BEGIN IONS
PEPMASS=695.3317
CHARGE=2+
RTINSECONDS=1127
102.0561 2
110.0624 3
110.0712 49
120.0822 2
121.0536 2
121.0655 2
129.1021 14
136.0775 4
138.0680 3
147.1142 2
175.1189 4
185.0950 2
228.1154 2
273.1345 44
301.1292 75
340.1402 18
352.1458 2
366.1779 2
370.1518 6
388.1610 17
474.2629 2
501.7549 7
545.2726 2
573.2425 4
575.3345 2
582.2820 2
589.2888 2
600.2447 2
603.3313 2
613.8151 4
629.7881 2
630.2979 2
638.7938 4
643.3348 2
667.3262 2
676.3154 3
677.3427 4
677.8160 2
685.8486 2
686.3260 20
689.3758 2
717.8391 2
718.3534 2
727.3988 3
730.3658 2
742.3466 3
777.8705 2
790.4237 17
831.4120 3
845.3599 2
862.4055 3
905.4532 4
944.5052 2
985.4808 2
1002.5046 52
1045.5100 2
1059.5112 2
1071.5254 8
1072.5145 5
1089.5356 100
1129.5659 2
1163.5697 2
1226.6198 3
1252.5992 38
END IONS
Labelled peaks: 110.0712 (imm. H), 136.0775 (imm. Y), 273.1345 (a2), 301.1292 (b2), 370.1518 (b3-H2O), 388.1610 (b3), 501.7549 (y8++), 545.2726 (y9++), 573.2425 (b9++), 575.3345 (y4), 600.2447 (b5), 629.7881 (b10++), 686.3260 (precursor-H2O++), 689.3758 (y5), 790.4237 (y6), 905.4532 (y7), 985.4808 (y8-NH3), 1002.5046 (y8), 1071.5254 (y9-H2O), 1072.5145 (y9-NH3), 1089.5356 (y9), 1252.5992 (y10)
Proposed peptide: HYSPDTNC[+71.0371]RIL, 75%; other, 25%
Observed mass: 1388.649 Da

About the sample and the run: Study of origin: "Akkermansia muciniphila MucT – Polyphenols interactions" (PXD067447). Biological source: Akkermansia muciniphila ATCC BAA-835. Conditions of this sample: strain: MucT (ATCC BAA-835); material: cells; medium: basal medium; treatment: vehicle control; time: 21 h. The peptides result from digestion with trypsin. Acquisition: HCD on Orbitrap Exploris 480.